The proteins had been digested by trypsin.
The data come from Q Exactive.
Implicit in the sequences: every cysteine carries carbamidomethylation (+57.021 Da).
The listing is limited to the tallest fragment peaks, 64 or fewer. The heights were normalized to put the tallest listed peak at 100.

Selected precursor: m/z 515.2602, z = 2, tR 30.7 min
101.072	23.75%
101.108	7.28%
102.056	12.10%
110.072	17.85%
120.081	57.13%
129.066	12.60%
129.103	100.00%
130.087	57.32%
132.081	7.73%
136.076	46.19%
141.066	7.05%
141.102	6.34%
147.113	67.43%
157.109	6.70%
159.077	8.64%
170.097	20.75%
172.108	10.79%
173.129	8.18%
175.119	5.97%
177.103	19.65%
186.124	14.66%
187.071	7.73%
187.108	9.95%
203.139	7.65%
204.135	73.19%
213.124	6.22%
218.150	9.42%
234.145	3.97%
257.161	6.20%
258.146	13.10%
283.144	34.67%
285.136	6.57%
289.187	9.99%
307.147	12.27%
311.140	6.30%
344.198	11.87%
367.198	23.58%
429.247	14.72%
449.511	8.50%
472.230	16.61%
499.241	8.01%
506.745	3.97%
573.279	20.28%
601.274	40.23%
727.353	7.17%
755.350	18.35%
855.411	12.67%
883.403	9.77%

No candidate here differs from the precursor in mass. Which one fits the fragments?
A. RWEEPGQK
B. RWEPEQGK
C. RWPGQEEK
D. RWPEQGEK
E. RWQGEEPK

A, that is, RWEEPGQK. Totals of matched b and y ions: 6 for A, 4 for B, 2 for C, 2 for D and 2 for E.

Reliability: 0.98
Interpreted peaks: 101.072 (immonium Q), 101.108 (immonium K), 102.056 (immonium E), 129.103 (y1-H2O), 130.087 (y1-NH3), 147.113 (y1), 257.161 (y2-H2O), 258.146 (y2-NH3), 429.247 (y4), 472.230 (b3), 506.745 (parent-NH3^2), 573.279 (a4), 601.274 (b4), 727.353 (a6), 755.350 (b6), 855.411 (y7-H2O), 883.403 (b7)